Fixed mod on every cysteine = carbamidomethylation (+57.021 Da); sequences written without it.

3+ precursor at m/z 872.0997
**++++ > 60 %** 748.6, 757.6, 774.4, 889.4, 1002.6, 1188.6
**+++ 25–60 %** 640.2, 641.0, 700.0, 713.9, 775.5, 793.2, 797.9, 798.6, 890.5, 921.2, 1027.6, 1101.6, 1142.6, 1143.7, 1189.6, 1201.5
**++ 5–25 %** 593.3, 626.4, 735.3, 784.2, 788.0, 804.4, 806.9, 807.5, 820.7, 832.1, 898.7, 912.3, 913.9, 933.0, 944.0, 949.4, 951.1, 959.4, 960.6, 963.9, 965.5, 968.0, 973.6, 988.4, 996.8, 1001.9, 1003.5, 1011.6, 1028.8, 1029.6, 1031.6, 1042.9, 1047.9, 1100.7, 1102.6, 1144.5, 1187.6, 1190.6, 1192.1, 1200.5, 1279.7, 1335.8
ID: TILDDLRAEDHFSVIDFN[Ammonia-loss]QNIR - low; or TILDDLRAEDHFSVIDFNQN[Ammonia-loss]IR - very low; or TILDDLRAEDHFSVIDFNQ[Ammonia-loss]NIR - very low
Observed mass: 2613.277 Da
Annotated peaks under the best match: 713.9 is b12++ | 748.6 is b13-H2O++ | 757.6 is b13++ | 774.4 is y6+ | 775.5 is y6+ iso1 | 806.9 is b14++ | 889.4 is y7+ | 890.5 is y7+ iso1 | 921.2 is b16++ | 1002.6 is y8+ | 1003.5 is y8+ iso1 | 1027.6 is b9+ | 1028.8 is b9+ iso1 | 1101.6 is y9+ | 1102.6 is y9+ iso1 | 1142.6 is b10+ | 1143.7 is b10+ iso1 | 1188.6 is y10+ | 1189.6 is y10+ iso1 | 1279.7 is b11+ | 1335.8 is y11+

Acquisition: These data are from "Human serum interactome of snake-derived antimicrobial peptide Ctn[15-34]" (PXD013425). Organism(s): Homo sapiens. Protease: trypsin. How were the spectra acquired? On LTQ Orbitrap Velos, using CID. Fragment tolerance: 0.5 m/z.